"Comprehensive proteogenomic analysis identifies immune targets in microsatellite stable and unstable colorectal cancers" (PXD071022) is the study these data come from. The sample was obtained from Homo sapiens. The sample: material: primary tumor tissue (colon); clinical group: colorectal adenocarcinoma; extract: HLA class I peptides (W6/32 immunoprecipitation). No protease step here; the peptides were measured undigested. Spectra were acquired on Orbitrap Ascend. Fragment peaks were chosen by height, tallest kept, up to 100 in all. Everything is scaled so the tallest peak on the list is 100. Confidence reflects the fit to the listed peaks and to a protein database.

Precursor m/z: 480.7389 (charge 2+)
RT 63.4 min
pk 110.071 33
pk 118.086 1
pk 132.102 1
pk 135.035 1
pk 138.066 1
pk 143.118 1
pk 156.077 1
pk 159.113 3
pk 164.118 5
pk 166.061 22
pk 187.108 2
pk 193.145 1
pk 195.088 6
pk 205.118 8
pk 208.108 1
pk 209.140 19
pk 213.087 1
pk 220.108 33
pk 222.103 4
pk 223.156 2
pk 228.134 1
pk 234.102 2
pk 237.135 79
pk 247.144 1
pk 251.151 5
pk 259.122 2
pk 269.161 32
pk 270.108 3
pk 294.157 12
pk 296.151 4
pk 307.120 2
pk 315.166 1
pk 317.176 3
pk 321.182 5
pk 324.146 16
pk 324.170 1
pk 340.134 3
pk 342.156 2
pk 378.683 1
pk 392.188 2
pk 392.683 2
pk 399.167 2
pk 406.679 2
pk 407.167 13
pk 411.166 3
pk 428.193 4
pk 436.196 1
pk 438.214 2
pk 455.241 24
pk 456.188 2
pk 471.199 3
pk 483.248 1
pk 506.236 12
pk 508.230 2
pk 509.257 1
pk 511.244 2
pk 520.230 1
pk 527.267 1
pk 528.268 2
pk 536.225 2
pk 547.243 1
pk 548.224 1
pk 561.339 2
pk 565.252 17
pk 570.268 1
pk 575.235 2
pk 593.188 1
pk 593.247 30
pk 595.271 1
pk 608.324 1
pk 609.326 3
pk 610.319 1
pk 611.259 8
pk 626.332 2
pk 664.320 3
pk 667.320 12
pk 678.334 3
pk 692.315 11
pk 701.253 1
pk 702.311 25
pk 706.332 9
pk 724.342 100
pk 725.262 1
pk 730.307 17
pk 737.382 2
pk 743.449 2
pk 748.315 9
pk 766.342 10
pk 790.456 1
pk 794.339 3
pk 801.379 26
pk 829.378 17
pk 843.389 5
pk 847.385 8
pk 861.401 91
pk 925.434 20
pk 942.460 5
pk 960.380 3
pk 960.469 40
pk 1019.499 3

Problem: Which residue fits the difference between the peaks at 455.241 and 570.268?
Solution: Subtraction gives 115.027, which matches the residue mass of aspartate (D) (115.027).

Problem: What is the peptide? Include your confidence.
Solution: VHGPDWHL - near certain

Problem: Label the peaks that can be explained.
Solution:
* 110.07 = immonium H
* 132.10 = y1
* 195.09 = int. HG
* 209.14 = a2
* 213.09 = int. PD
* 237.14 = b2
* 251.15 = y2-H2O
* 269.16 = y2
* 270.11 = int. GPD
* 294.16 = b3
* 296.15 = int. WH-CO
* 324.15 = int. WH
* 399.17 = int. PDW
* 407.17 = int. HGPD
* 455.24 = y3
* 456.19 = int. GPDW
* 506.24 = b5
* 536.23 = int. PDWH
* 570.27 = y4
* 664.32 = a6
* 667.32 = y5
* 692.32 = b6
* 706.33 = y6-H2O
* 724.34 = y6
* 801.38 = a7
* 829.38 = b7
* 843.39 = y7-H2O
* 861.40 = y7
* 960.47 = prec